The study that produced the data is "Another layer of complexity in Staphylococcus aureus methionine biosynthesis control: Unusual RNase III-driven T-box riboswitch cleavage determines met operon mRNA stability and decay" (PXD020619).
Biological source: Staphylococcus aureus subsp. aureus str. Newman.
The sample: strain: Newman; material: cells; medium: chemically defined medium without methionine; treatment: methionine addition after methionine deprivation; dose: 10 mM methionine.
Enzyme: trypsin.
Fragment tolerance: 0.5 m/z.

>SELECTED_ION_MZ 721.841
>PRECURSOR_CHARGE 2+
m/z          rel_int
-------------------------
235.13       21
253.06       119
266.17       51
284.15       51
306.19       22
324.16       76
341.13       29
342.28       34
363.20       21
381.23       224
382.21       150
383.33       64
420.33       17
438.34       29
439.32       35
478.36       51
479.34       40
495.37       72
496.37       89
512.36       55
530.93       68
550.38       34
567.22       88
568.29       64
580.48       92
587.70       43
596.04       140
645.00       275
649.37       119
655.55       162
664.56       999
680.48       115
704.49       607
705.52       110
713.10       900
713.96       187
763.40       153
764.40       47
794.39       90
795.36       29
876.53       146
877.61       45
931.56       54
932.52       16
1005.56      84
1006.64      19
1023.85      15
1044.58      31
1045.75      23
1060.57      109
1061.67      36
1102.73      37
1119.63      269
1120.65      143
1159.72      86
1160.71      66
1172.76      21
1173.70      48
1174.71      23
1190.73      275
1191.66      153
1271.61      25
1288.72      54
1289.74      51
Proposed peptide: DHANELNHEVEK[+8.0142]
Estimated probability: 99%
Modified residues: a heavy SILAC label on K12; Chemical formula: C53[13C]6H91N17[15N]2O23; Explained intensity: 73%; Backbone bonds with an ion: 11 of 11; Measured neutral mass: 1441.667 Da; Stretches of unproven order: none
Assignments: b(2)-H2O+ 235.13 | b(2)+ 253.06 | y(2)-H2O+ 266.17 | y(2)+ 284.15 | b(3)-H2O+ 306.19 | b(3)+ 324.16 | y(3)+ 383.33 | b(4)-H2O+ 420.33 | b(4)+ 438.34 | y(4)-NH3+ 495.37 | y(4)+ 512.36 | b(5)-NH3+ 550.38 | b(5)+ 567.22 | b(10)++ 580.48 | y(10)++ 596.04 | b(11)++ 645.00 | y(5)+ 649.37 | y(11)-H2O++ 655.55 | y(11)++ 664.56 | b(6)+ 680.48 | precursor-H2O++ 713.10 | y(6)+ 763.40 | y(6)+ isotope 764.40 | b(7)+ 794.39 | b(7)+ isotope 795.36 | y(7)+ 876.53 | y(7)+ isotope 877.61 | b(8)+ 931.56 | b(8)+ isotope 932.52 | y(8)+ 1005.56 | y(8)+ isotope 1006.64 | b(9)+ 1060.57 | b(9)+ isotope 1061.67 | y(9)+ 1119.63 | y(9)+ isotope 1120.65 | y(10)-H2O+ 1172.76 | y(10)-NH3+ 1173.70 | y(10)-NH3+ isotope 1174.71 | y(10)+ 1190.73 | y(10)+ isotope 1191.66 | b(11)-NH3+ 1271.61 | b(11)+ 1288.72 | b(11)+ isotope 1289.74